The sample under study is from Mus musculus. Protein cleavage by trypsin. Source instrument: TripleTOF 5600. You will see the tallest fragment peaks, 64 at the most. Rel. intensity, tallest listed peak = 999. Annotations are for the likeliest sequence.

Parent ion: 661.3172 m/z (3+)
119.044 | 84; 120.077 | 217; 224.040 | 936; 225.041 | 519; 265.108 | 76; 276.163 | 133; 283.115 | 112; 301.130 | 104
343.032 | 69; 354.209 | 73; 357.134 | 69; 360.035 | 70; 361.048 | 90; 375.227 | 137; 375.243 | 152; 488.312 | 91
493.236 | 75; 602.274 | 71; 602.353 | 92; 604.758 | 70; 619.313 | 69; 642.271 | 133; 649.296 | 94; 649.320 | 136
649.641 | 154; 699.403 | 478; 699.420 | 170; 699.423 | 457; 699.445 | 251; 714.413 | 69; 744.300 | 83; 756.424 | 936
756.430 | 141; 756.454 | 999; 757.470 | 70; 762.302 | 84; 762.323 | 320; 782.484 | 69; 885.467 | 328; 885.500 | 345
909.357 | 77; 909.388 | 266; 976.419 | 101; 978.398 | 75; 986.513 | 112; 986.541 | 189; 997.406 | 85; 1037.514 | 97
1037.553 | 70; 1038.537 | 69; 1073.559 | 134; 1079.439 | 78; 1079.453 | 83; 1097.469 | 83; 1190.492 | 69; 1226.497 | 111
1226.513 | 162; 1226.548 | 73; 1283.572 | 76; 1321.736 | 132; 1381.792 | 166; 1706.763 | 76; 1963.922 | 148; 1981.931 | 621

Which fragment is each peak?
276.163 y2, 375.227 y3, 488.312 y4, 602.353 y5, 699.420 y6, 756.430 y7, 885.467 y8, 986.513 y9, 1073.559 y10, 602.274 b6, 762.302 b7, 909.388 b8, 1097.469 b10, 1226.497 b11, 642.271 b12++, 1706.763 b16, 744.300 b7-H2O, 978.398 b9-H2O, 1079.453 b10-H2O, 604.758 b11-H2O++, 120.077 F immonium

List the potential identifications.
AADKDTC(cam)FSTEGPNLVTR
Assignment confidence: very strong, 99%

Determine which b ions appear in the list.
b6, b7, b8, b10, b11, b12 and b16.

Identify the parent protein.
Albumin (Alb, P07724), residues 585 to 602.

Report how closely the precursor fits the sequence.
Referenced to the computed m/z of 661.3143, the error is +4.4 ppm.